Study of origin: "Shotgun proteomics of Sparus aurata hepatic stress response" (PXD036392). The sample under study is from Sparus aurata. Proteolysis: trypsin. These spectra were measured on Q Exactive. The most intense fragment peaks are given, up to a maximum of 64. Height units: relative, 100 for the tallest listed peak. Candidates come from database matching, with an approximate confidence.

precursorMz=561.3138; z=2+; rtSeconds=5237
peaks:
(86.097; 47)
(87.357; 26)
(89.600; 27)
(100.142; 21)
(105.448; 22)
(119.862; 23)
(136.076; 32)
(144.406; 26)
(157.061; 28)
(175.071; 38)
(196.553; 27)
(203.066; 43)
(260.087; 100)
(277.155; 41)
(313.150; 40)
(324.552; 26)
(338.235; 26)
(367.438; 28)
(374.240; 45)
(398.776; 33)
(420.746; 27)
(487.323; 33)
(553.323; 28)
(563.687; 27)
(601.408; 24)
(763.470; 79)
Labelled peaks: 260.09 -> b3 | 763.47 -> y6 | 86.10 -> imm(L/I) | 374.24 -> y3 | 203.07 -> b2 | 277.16 -> int. YI | 175.07 -> a2 | 487.32 -> y4 | 136.08 -> imm(Y)
Peptide matches:
  SDGVYIINLK (99%)
Mods: none | Precursor mass error: +0.2 ppm | Bonds covered: 5 of 9 | Protein match: Small ribosomal subunit protein uS2 (rpsa, Q4QY71) | Position in protein: 43-52 | Neutral mass: 1120.613 Da | Order not fixed by the main ion series: S1-D2, Y5-I6, N8-K10